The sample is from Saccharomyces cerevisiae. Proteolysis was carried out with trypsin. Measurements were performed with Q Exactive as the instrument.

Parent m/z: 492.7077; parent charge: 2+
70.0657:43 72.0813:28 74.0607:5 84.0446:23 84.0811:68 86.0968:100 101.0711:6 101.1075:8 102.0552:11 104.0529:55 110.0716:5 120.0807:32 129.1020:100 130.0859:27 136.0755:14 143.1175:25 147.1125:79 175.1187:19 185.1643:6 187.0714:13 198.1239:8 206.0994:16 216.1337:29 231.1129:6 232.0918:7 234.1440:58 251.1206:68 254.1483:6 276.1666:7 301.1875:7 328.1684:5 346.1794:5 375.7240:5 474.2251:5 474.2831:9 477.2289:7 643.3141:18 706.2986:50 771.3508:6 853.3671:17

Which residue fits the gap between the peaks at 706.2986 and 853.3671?
The spacing of 147.0685 matches phenylalanine (F), whose residue mass is 147.0684.

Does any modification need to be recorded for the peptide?
None to report.

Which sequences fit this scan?
* MFGGDNESK (near certain)

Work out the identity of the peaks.
y1: 147.1125
y2: 234.1440
y4: 477.2289
y7: 706.2986
y8: 853.3671
y1-H2O: 129.1020
y1-NH3: 130.0859
y2-H2O: 216.1337
a2: 251.1206
imm(E-H2O): 84.0446
imm(K-NH3): 84.0811
imm(K): 101.1075
imm(E): 102.0552
imm(M): 104.0529
imm(F): 120.0807

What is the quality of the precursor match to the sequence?
theoretical_mz=492.7082; error=-1.0 ppm.